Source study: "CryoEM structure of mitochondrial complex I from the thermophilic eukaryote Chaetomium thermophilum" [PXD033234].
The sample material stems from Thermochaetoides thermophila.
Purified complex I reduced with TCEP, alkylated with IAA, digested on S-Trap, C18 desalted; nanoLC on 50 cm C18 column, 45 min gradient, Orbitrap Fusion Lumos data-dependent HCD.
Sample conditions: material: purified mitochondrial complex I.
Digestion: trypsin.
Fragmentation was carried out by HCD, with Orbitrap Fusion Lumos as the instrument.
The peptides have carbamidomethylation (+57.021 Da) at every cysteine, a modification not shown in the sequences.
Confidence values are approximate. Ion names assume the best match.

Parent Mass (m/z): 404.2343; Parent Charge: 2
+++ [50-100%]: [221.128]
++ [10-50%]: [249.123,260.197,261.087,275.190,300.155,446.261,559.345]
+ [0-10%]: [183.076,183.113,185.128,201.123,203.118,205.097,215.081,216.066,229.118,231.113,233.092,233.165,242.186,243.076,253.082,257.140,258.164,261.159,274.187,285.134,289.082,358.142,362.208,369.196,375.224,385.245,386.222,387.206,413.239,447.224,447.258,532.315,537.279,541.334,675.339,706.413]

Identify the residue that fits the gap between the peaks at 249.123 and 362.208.
The spacing of 113.085 matches leucine or isoleucine (L/I), whose residue mass is 113.084.

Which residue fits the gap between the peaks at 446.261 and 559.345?
The spacing comes out at 113.084. That corresponds to leucine or isoleucine (L/I), residue mass 113.084.

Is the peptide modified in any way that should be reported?
No, none to report.

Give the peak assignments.
- 260.20: y2 +IK
- 375.22: y3 +D
- 446.26: y4 +A
- 559.35: y5 +L
- 706.41: y6 +F
- 249.12: b2 +TF
- 362.21: b3 +L
- 242.19: y2-18
- 541.33: y5-18
- 231.11: b2-18
- 221.13: a2
- 185.13: LA internal
- 201.12: DI-28 internal
- 229.12: DI internal
- 233.17: FL-28 internal
- 261.16: FL internal
- 300.16: LAD internal
- 413.24: LADI internal
- 447.22: FLAD internal

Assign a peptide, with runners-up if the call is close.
{"TFLADIK": "99%"}

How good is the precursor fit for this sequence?
Error +0.3 ppm vs. calculated m/z 404.2342.